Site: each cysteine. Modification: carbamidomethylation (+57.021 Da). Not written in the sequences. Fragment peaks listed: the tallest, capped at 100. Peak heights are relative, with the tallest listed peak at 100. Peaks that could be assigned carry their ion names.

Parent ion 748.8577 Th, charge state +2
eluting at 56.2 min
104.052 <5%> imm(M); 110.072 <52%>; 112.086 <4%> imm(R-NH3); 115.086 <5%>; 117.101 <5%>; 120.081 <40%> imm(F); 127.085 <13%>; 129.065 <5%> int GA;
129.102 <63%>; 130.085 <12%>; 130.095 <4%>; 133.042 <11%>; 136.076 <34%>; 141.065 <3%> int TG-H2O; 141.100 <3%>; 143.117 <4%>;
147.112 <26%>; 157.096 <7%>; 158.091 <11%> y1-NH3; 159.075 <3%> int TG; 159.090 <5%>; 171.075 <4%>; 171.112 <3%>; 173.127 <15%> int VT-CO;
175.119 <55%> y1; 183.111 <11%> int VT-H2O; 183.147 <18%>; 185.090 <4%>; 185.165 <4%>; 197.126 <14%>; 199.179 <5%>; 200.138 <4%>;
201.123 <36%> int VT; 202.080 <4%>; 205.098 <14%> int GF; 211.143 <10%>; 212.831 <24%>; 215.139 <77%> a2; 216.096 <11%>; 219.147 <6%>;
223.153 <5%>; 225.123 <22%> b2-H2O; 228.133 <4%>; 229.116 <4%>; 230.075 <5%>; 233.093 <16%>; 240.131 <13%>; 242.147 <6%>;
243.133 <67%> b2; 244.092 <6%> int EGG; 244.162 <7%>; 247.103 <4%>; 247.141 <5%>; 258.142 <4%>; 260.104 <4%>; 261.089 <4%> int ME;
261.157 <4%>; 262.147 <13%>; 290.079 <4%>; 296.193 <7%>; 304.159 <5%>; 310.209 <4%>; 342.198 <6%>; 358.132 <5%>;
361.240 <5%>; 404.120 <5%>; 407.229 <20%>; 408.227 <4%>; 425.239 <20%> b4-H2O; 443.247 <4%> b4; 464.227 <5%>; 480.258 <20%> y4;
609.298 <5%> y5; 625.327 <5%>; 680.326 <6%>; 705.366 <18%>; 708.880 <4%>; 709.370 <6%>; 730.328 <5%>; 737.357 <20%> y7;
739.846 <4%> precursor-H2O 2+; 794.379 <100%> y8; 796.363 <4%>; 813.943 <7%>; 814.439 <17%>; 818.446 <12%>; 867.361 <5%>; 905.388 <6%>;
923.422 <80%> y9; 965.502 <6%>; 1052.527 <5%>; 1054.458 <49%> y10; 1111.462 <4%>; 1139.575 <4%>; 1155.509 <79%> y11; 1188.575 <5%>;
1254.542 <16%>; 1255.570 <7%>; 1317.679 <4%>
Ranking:
1) ELVTMEGGAETGFR, near certain, 99%
Formula: C63H101N17O23S
Cleavages seen: 9 of 13

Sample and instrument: The sample was taken from Dreissena polymorpha. Proteogenomic study of zebra mussel hemolymph combining RNA-seq-derived protein databases with shotgun proteomics to discover immune proteins in hemocytes and plasma. Four hemolymph-derived protein samples were analysed. Digested with trypsin. Measurements were performed with Q Exactive as the instrument.